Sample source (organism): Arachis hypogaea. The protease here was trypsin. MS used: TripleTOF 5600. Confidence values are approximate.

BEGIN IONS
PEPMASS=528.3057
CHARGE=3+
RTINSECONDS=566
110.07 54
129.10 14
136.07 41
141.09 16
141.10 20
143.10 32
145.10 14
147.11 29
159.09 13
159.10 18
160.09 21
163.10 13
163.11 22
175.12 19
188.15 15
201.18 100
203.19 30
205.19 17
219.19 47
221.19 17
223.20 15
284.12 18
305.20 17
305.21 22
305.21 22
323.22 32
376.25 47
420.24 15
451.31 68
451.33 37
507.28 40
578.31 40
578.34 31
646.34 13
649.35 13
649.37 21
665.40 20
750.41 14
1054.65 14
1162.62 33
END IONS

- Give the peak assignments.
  {"451.33": "y1 +K(itraq8)", "665.40": "y3 +DV", "376.25": "b1 +(itraq8)-A", "507.28": "b2 +M", "578.34": "b3 +A", "649.37": "b4 +A", "750.41": "b5 +T", "305.21": "whole tag"}

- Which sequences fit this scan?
  (itraq8)-AMAATPADVK(itraq8), confident, 99%